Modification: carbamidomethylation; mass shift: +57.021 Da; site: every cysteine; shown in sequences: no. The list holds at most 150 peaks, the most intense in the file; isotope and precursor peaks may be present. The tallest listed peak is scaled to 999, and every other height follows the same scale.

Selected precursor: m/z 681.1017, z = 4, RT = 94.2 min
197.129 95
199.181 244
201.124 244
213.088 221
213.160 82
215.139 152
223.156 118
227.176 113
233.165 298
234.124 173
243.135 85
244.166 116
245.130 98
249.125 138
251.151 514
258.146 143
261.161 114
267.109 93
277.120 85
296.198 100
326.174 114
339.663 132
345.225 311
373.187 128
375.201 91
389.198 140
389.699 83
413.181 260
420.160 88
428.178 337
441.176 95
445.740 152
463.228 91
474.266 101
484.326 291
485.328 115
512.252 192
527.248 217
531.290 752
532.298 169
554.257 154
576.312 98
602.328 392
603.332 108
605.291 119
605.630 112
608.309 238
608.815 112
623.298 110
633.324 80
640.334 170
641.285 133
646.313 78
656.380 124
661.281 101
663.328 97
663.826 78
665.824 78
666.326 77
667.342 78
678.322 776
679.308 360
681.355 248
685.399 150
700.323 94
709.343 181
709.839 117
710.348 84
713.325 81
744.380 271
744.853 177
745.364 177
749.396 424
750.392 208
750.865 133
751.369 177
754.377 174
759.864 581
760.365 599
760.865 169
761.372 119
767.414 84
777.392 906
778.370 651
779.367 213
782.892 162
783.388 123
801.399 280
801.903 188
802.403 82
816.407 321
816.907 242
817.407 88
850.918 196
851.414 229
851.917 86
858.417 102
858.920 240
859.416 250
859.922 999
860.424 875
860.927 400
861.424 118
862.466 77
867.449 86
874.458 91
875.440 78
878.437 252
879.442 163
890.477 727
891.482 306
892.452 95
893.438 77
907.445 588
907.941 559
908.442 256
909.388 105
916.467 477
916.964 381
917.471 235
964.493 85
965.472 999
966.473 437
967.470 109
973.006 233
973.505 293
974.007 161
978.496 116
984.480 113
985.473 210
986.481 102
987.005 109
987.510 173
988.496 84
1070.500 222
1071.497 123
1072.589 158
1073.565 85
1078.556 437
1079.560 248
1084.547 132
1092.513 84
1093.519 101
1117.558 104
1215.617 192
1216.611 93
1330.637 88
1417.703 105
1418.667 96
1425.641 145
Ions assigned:
mz,ion
197.129,int(LT-H2O)
199.181,int(LL-CO)
201.124,int(LS)
213.160,int(VL)
215.139,int(LT)
223.156,a2
227.176,int(LL)
249.125,int(EF-CO)
251.151,b2
277.120,int(EF)
339.663,b6^2
345.225,y3
375.201,y7^2
389.198,b7^2
389.699,b7^2 isotope
428.178,int(PSNE)
441.176,int(TSDH)
445.740,b8^2
474.266,y4
527.248,int(PSNEV)
531.290,y5
532.298,y5 isotope
602.328,y6
603.332,y6 isotope
608.309,y11^2
608.815,y11^2 isotope
640.334,int(PSNEVL)
665.824,y12^2
666.326,y12^2 isotope
678.322,b6
709.343,y13^2
709.839,y13^2 isotope
749.396,y7
750.865,y14-H2O^2
751.369,y14-H2O^2 isotope
759.864,y14^2
760.365,b7-NH3
761.372,b7-NH3 isotope
777.392,b7
816.407,y15^2
816.907,y15^2 isotope
817.407,y15^2 2nd isotope
850.918,y16-H2O^2
851.414,y16-NH3^2
851.917,y16-NH3^2 isotope
859.922,y16^2
860.424,y16^2 isotope
860.927,y16^2 2nd isotope
861.424,y16^2 3rd isotope
878.437,y8
879.442,y8 isotope
890.477,b8
891.482,b8 isotope
916.467,y17^2
916.964,y17^2 isotope
917.471,y17^2 2nd isotope
965.472,y9
966.473,y9 isotope
967.470,y9 2nd isotope
973.006,y18^2
973.505,y18^2 isotope
974.007,y18^2 2nd isotope
978.496,b18-NH3^2
987.005,b18^2
987.510,b18^2 isotope
1072.589,b10-H2O
1073.565,b10-NH3
1078.556,y10
1079.560,y10 isotope
1215.617,y11
1216.611,y11 isotope
1330.637,y12
Potential peptides:
1. LHPSNEVLLSLTSDHLSEFAGEGLR (prob. 99%)
Elemental formula: C119H189N33O40
Monoisotopic mass: 2720.3770 Da
Precursor mass error: +0.3 ppm
Bonds covered: 18 of 24
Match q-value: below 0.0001
Source protein: Probable phospholipid-transporting ATPase IM (ATP8B4, Q8TF62)
Taxon: Homo sapiens
Neutral mass: 2720.378 Da

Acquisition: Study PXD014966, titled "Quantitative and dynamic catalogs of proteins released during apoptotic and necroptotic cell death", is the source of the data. The material is from Homo sapiens. Recorded for this sample: time: 7 h; method: label-free. The enzyme used for digestion was trypsin. The technique used to fragment the peptides was HCD.